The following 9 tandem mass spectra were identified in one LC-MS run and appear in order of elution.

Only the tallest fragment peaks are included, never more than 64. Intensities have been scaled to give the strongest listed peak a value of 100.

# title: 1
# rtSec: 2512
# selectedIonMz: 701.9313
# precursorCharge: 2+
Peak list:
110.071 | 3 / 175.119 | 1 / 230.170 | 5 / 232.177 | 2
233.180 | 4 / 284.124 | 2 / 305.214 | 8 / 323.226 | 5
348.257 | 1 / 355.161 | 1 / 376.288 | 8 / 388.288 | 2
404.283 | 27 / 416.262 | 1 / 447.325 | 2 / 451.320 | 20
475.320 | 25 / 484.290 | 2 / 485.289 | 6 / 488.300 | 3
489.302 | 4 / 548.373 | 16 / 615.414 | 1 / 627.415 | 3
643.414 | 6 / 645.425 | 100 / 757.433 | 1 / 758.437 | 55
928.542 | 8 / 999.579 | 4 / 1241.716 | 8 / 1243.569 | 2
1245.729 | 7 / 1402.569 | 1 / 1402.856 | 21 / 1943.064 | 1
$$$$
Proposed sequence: [+304.2071]-VAPADPPK[+304.2071] - almost certain
Elemental formula: C52[13C]14H109N11[15N]4O17 | Intensity explained: 84% | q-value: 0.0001
Fragment ions: 451.320 [y_1]; 548.373 [y_2]; 645.425 [y_3]; 928.542 [y_6]; 999.579 [y_7]; 404.283 [b_1]; 475.320 [b_2]; 643.414 [b_4]; 758.437 [b_5]; 627.415 [y_3-H2O]; 376.288 [a_1]; 447.325 [a_2]; 615.414 [a_4]; 1402.856 [prec]; 284.124 [int(PAD)]; 355.161 [int(APAD)]; 305.214 [whole tag]

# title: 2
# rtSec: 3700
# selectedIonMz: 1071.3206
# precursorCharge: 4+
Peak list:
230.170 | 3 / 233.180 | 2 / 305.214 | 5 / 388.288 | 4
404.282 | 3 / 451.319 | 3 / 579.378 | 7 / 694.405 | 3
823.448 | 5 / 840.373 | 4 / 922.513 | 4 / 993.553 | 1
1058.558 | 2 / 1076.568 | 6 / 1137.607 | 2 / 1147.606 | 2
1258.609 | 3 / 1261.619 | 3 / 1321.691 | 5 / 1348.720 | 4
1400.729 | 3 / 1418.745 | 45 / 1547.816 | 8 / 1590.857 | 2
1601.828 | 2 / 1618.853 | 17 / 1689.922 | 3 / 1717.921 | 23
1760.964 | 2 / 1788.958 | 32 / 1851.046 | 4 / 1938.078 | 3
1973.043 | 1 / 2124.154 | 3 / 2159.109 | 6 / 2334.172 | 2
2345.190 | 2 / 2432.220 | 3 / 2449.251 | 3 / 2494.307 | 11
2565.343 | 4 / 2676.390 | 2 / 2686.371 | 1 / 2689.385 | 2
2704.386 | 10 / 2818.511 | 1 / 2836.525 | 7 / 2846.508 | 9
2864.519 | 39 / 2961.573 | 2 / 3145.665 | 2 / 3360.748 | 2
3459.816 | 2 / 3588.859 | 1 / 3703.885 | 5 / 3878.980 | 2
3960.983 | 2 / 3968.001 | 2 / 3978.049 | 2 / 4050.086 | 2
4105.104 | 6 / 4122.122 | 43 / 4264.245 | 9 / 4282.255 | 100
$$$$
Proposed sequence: [+304.2071]-VGSSMRPSLEAQAVAPSGEWSK[+304.2071]PPSGSAVEDQK[+304.2071] - almost certain
Elemental formula: C167[13C]21H304N44[15N]6O60S | Intensity explained: 77% | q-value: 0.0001
Fragment ions: 451.319 [y_1]; 579.378 [y_2]; 694.405 [y_3]; 823.448 [y_4]; 993.553 [y_6]; 1137.607 [y_8]; 1321.691 [y_10]; 1418.745 [y_11]; 1851.046 [y_12]; 1938.078 [y_13]; 2124.154 [y_14]; 2494.307 [y_18]; 2565.343 [y_19]; 3878.980 [y_32]; 404.282 [b_1]; 922.513 [b_6]; 1348.720 [b_10]; 1547.816 [b_12]; 1618.853 [b_13]; 1717.921 [b_14]; 1788.958 [b_15]; 1973.043 [b_17]; 2159.109 [b_19]; 2345.190 [b_20]; 2432.220 [b_21]; 2864.519 [b_22]; 2961.573 [b_23]; 3145.665 [b_25]; 3360.748 [b_28]; 3459.816 [b_29]; 3588.859 [b_30]; 3703.885 [b_31]; 1400.729 [y_11-H2O]; 2846.508 [b_22-H2O]; 1590.857 [a_13]; 1689.922 [a_14]; 1760.964 [a_15]; 2836.525 [a_22]; 4282.255 [prec]; 305.214 [whole tag]

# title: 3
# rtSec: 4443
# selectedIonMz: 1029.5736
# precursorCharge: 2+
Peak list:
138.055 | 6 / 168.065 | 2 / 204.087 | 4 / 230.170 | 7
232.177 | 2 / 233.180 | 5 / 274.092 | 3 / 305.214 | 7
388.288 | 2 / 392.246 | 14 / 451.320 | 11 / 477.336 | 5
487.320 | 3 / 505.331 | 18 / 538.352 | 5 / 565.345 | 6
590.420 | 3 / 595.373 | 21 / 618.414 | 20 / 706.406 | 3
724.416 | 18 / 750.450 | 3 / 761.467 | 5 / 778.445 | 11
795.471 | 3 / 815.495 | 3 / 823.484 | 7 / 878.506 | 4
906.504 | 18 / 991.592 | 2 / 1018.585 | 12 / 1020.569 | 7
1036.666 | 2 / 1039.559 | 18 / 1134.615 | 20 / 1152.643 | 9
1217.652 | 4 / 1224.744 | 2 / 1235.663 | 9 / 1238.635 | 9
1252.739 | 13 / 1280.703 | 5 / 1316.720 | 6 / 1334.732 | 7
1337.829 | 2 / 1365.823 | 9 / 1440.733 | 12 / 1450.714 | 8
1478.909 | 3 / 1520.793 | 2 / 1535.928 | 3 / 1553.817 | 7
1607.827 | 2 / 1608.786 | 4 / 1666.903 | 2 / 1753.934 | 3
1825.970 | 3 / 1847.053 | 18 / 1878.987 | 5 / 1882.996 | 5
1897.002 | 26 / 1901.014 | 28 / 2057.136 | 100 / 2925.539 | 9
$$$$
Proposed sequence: [+304.2071]-SIIC[+57.0215]QIDTVEGSK[+304.2071] - almost certain
Elemental formula: C76[13C]14H154N18[15N]4O29S | Intensity explained: 47% | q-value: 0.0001
Fragment ions: 451.320 [y_1]; 538.352 [y_2]; 595.373 [y_3]; 724.416 [y_4]; 823.484 [y_5]; 1039.559 [y_7]; 1152.643 [y_8]; 1280.703 [y_9]; 1440.733 [y_10]; 1553.817 [y_11]; 1666.903 [y_12]; 392.246 [b_1]; 505.331 [b_2]; 618.414 [b_3]; 778.445 [b_4]; 906.504 [b_5]; 1134.615 [b_7]; 1235.663 [b_8]; 1334.732 [b_9]; 1520.793 [b_11]; 1607.827 [b_12]; 706.406 [y_4-H2O]; 487.320 [b_2-H2O]; 1217.652 [b_8-H2O]; 1316.720 [b_9-H2O]; 477.336 [a_2]; 590.420 [a_3]; 750.450 [a_4]; 878.506 [a_5]; 1020.569 [prec-H2O^2]; 305.214 [whole tag]

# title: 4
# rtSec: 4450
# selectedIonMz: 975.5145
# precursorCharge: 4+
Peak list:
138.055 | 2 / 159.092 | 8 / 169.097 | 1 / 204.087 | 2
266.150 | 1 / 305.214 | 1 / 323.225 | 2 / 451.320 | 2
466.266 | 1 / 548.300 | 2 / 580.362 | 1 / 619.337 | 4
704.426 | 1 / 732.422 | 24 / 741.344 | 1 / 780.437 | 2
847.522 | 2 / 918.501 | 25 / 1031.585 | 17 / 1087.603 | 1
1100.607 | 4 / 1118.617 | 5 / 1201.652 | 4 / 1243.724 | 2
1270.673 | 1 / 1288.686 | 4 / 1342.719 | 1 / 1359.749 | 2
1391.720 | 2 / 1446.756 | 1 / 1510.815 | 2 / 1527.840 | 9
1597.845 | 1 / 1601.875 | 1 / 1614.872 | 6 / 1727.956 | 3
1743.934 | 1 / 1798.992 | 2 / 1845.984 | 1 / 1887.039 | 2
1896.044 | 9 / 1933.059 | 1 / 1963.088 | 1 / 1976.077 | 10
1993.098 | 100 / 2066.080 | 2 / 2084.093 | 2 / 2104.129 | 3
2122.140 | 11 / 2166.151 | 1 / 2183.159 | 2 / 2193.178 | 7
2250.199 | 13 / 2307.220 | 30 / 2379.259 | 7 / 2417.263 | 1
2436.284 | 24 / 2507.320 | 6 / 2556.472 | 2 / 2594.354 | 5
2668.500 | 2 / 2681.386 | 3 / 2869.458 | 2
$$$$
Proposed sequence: [+304.2071]-QDALWISTSSAGAGGAEPPALSPAPASPARPVSPAPGR - highly likely
Elemental formula: C165[13C]7H273N47[15N]2O54 | Intensity explained: 79% | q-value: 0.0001
Fragment ions: 780.437 [y_8]; 1359.749 [y_14]; 1527.840 [y_16]; 1614.872 [y_17]; 1727.956 [y_18]; 1798.992 [y_19]; 1896.044 [y_20]; 1993.098 [y_21]; 2122.140 [y_22]; 2193.178 [y_23]; 2250.199 [y_24]; 2307.220 [y_25]; 548.300 [b_2]; 619.337 [b_3]; 732.422 [b_4]; 918.501 [b_5]; 1031.585 [b_6]; 1118.617 [b_7]; 1087.603 [y_11-NH3]; 1342.719 [y_14-NH3]; 1510.815 [y_16-NH3]; 1597.845 [y_17-NH3]; 1976.077 [y_21-NH3]; 2104.129 [y_22-H2O]; 2417.263 [y_27-H2O]; 1100.607 [b_7-H2O]; 1201.652 [b_8-H2O]; 1288.686 [b_9-H2O]; 1446.756 [b_11-H2O]; 704.426 [a_4]; 169.097 [int(PA)]; 266.150 [int(PPA)]; 466.266 [int(PPALS)]; 159.092 [imm. W]; 305.214 [whole tag]

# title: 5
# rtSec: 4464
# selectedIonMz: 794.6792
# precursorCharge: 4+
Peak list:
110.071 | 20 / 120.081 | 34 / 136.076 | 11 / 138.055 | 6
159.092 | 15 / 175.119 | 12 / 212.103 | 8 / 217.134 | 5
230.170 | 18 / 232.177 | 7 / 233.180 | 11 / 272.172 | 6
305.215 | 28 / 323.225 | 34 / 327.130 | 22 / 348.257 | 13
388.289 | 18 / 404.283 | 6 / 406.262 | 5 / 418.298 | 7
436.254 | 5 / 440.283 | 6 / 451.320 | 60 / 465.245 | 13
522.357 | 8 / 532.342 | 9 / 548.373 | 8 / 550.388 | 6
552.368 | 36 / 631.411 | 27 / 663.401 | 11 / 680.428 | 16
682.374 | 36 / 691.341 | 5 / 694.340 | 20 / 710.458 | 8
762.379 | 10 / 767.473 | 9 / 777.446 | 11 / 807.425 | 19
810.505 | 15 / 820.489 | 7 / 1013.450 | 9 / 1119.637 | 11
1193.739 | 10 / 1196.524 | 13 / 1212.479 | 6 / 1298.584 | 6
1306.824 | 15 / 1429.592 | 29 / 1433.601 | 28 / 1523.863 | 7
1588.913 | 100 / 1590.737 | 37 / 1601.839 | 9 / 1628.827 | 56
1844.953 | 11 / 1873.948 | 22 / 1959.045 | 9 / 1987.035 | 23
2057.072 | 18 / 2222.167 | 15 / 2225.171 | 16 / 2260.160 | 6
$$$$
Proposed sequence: [+304.2071]-MEEIC[+57.0215]GGDK[+304.2071]PFLAPNDLQTK[+304.2071] - highly likely
Elemental formula: C121[13C]21H230N28[15N]6O42S2 | Intensity explained: 32% | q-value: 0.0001
Fragment ions: 451.320 [y_1]; 552.368 [y_2]; 680.428 [y_3]; 1119.637 [y_7]; 436.254 [b_1]; 694.340 [b_3]; 807.425 [b_4]; 1196.524 [b_8]; 1628.827 [b_9]; 2057.072 [b_13]; 663.401 [y_3-NH3]; 327.130 [int(PND)]; 120.081 [imm. F]; 305.215 [whole tag]

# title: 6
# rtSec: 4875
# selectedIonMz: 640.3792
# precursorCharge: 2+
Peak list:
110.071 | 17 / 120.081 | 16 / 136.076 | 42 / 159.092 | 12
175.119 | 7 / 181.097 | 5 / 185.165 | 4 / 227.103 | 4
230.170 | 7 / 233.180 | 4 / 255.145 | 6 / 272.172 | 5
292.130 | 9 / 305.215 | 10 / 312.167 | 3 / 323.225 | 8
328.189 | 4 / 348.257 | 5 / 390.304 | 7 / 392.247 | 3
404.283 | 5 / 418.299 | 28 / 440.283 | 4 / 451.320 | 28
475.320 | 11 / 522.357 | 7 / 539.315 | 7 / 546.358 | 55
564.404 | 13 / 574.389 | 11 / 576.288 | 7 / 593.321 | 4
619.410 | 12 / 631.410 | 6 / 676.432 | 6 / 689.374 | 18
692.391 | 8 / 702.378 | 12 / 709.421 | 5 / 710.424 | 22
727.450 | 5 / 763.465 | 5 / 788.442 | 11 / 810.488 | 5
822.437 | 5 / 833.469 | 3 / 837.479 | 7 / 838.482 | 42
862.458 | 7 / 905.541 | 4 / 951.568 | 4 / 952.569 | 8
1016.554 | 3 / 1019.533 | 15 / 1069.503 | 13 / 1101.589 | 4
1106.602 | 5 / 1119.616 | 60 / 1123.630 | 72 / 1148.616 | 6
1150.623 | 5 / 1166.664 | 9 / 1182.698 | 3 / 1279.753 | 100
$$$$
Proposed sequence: [+304.2071]-IFLC[+57.0215]LGPR - highly likely
Elemental formula: C53[13C]7H99N13[15N]2O13S | Intensity explained: 28% | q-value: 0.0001
Fragment ions: 175.119 [y_1]; 272.172 [y_2]; 862.458 [y_7]; 418.299 [b_1]; 838.482 [b_4]; 951.568 [b_5]; 255.145 [y_2-NH3]; 312.167 [y_3-NH3]; 390.304 [a_1]; 810.488 [a_4]; 1279.753 [prec]; 120.081 [imm. F]; 305.215 [whole tag]

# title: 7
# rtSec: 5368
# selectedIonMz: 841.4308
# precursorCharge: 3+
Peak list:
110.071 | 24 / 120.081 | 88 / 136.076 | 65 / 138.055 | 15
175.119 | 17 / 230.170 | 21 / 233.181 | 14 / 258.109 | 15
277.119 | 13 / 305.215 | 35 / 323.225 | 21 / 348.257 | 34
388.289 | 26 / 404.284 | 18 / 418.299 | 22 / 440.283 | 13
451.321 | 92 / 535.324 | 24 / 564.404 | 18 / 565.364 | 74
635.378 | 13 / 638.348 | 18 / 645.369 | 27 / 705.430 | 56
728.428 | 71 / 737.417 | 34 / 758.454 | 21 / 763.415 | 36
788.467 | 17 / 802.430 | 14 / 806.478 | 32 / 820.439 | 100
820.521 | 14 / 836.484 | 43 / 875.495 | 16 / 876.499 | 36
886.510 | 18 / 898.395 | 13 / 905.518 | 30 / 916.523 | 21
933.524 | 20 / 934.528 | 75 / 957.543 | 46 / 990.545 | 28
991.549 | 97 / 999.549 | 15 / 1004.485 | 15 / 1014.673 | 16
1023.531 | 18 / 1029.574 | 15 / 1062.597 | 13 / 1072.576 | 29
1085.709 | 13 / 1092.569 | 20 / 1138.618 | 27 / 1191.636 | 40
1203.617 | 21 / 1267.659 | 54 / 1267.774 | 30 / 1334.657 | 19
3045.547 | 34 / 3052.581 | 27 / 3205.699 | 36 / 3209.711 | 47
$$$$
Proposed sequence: [+304.2071]-SLEEGLGFEYAM[+15.9949]FYNK[+304.2071] - almost certain
Elemental formula: C104[13C]14H174N20[15N]4O34S | Intensity explained: 32% | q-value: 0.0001
Fragment ions: 451.321 [y_1]; 565.364 [y_2]; 728.428 [y_3]; 875.495 [y_4]; 763.415 [b_4]; 820.439 [b_5]; 933.524 [b_6]; 990.545 [b_7]; 1029.574 [y_6-CH4SO]; 802.430 [b_5-H2O]; 120.081 [imm. F]; 136.076 [imm. Y]; 305.215 [whole tag]

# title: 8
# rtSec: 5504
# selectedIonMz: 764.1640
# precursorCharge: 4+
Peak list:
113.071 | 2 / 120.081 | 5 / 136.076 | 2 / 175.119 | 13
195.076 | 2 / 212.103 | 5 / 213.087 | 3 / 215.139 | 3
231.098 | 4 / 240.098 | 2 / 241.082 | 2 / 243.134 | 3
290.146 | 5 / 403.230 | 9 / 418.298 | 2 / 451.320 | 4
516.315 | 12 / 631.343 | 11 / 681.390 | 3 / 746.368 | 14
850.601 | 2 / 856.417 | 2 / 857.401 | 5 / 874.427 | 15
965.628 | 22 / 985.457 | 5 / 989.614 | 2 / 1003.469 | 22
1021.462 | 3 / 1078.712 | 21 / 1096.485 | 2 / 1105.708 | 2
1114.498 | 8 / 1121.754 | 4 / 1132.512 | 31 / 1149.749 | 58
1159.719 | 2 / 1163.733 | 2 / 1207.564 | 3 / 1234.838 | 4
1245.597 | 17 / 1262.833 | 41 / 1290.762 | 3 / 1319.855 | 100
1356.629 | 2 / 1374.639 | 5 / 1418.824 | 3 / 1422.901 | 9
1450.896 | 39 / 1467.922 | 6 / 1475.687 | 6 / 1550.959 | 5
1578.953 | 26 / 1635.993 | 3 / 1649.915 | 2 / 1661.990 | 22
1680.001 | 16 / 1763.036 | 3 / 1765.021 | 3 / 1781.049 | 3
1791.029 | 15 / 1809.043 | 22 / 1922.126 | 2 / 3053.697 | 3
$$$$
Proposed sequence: [+304.2071]-LK[+304.2071]DIALGMQTEIEEQDDILDR - almost certain
Elemental formula: C119[13C]14H223N29[15N]4O45S | Intensity explained: 90% | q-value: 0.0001
Fragment ions: 175.119 [y_1]; 290.146 [y_2]; 403.230 [y_3]; 516.315 [y_4]; 631.343 [y_5]; 746.368 [y_6]; 874.427 [y_7]; 1003.469 [y_8]; 1132.512 [y_9]; 1245.597 [y_10]; 1374.639 [y_11]; 1475.687 [y_12]; 418.298 [b_1]; 850.601 [b_2]; 965.628 [b_3]; 1078.712 [b_4]; 1149.749 [b_5]; 1262.833 [b_6]; 1319.855 [b_7]; 1450.896 [b_8]; 1578.953 [b_9]; 1680.001 [b_10]; 1809.043 [b_11]; 1922.126 [b_12]; 856.417 [y_7-H2O]; 857.401 [y_7-NH3]; 985.457 [y_8-H2O]; 1114.498 [y_9-H2O]; 1356.629 [y_11-H2O]; 1661.990 [b_10-H2O]; 1791.029 [b_11-H2O]; 1121.754 [a_5]; 1234.838 [a_6]; 1422.901 [a_8]; 1550.959 [a_9]; 1781.049 [a_11]; 213.087 [int(TE-H2O)]; 215.139 [int(EI-CO)]; 231.098 [int(TE)]; 243.134 [int(EI)]

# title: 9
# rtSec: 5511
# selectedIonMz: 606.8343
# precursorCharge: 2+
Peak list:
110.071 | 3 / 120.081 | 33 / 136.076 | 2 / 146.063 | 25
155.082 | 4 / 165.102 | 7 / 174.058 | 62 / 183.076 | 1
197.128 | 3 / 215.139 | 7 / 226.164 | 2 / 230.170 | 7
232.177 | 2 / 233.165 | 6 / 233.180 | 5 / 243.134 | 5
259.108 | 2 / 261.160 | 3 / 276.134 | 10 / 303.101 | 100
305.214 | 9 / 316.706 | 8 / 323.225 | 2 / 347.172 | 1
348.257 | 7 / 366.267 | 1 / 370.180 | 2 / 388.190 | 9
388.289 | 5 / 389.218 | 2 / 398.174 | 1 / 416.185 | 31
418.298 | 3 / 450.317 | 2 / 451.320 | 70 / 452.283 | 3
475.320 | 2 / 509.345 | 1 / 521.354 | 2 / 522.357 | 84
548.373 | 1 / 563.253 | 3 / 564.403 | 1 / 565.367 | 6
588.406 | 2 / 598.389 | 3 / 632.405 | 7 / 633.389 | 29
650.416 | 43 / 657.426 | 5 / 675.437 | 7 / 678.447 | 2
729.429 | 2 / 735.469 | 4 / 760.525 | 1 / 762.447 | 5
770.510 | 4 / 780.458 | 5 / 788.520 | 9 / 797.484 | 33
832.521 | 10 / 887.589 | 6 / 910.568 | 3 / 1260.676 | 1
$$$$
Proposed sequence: [+42.0106]-MELFQAK[+304.2071] - almost certain
Elemental formula: C49[13C]7H90N10[15N]2O15S | Intensity explained: 80% | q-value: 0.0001
Fragment ions: 451.320 [y_1]; 522.357 [y_2]; 650.416 [y_3]; 797.484 [y_4]; 910.568 [y_5]; 174.058 [b_1]; 303.101 [b_2]; 416.185 [b_3]; 563.253 [b_4]; 632.405 [y_3-H2O]; 633.389 [y_3-NH3]; 780.458 [y_4-NH3]; 398.174 [b_3-H2O]; 146.063 [a_1]; 388.190 [a_3]; 215.139 [int(EL-CO)]; 233.165 [int(LF-CO)]; 243.134 [int(EL)]; 261.160 [int(LF)]; 276.134 [int(FQ)]; 347.172 [int(FQA)]; 389.218 [int(LFQ)]; 120.081 [imm. F]; 305.214 [whole tag]

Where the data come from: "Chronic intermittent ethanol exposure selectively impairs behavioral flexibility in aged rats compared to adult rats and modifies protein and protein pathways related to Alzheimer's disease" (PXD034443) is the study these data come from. In terms of species, the sample is from Rattus norvegicus. Recorded for this sample: material: hippocampus; time: aged (70 weeks old at start); tmt mix: ethanol gavage and water gavage rats; fraction: 3. Protein digestion was performed with trypsin. The spectra were recorded on Q Exactive HF.